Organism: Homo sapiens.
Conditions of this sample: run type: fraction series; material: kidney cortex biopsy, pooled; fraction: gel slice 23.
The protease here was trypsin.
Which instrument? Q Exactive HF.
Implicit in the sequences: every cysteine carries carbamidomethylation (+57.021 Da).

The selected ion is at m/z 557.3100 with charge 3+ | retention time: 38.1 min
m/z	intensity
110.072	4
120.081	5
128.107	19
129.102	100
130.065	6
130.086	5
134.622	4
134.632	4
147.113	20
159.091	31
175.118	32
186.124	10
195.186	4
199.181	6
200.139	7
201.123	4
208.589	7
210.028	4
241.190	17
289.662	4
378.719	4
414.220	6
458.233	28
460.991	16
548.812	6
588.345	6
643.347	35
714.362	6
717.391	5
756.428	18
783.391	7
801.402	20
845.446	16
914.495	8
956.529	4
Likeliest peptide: RLCAAAASILGKPADR - fairly high, 90%
Mods: only the fixed ones | Calculated mass: 1668.9094 Da | Precursor mass error: -0.7 ppm | Bond coverage: 6 of 15 | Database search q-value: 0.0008 | Residues whose order the peaks leave open: R1-A6, L10-K12, P13-D15
Assignments:
110.072	4	?
120.081	5	?
128.107	19	?
129.102	100	?
130.065	6	?
130.086	5	?
134.622	4	?
134.632	4	?
147.113	20	?
159.091	31	?
175.118	32	y1
186.124	10	?
195.186	4	?
199.181	6	?
200.139	7	?
201.123	4	?
208.589	7	?
210.028	4	?
241.190	17	?
289.662	4	?
378.719	4	y7^2
414.220	6	?
458.233	28	y4
460.991	16	?
548.812	6	?
588.345	6	?
643.347	35	b6
714.362	6	b7
717.391	5	?
756.428	18	y7
783.391	7	b8-18
801.402	20	b8
845.446	16	?
914.495	8	b9
956.529	4	?